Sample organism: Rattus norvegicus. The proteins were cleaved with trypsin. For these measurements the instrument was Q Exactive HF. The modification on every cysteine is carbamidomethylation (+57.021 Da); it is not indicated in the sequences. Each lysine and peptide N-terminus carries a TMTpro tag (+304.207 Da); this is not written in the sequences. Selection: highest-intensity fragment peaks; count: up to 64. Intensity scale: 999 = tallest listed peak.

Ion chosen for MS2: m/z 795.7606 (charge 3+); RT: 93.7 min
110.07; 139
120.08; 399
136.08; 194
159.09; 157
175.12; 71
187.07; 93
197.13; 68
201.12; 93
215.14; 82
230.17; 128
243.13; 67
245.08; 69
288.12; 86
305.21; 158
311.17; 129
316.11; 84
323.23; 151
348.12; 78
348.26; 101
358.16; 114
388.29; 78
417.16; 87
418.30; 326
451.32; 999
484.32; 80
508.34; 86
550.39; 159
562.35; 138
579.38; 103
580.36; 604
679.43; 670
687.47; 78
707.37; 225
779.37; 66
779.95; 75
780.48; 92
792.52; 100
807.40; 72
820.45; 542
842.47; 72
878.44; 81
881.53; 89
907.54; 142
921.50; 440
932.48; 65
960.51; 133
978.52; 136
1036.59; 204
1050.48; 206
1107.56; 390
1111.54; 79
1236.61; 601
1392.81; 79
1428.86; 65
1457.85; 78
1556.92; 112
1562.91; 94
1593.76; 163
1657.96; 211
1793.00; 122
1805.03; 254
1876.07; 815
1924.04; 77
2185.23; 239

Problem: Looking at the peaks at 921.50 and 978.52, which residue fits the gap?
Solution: The residue mass of glycine (G) is 57.02, which matches the gap of 57.02.

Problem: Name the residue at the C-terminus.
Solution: Lysine (K).

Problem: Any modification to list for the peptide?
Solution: No, none.

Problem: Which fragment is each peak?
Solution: 451.32: y1 +K, 580.36: y2 +E, 679.43: y3 +V, 792.52: y4 +I, 907.54: y5 +D, 1036.59: y6 +E, 707.37: b3 +ESW, 820.45: b4 +L, 921.50: b5 +T, 978.52: b6 +G, 1107.56: b7 +E, 1236.61: b8 +E, 1593.76: b11 +IED, 562.35: y2-18, 960.51: b6-18, 187.07: int. GE, 197.13: int. LT-18, 215.14: int. LT, 243.13: int. EI, 245.08: int. ED, 288.12: int. TGE, 316.11: int. GEE, 358.16: int. IED, 417.16: int. TGEE, 159.09: Imm-W, 305.21: whole tag

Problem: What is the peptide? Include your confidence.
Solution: ESWLTGEEIEDIVEK (confident)

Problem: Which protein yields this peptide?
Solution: IQ motif containing GTPase activating protein 2 (Iqgap2, A0A8I6AM38), residues 632 to 646.

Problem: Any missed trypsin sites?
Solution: None were missed.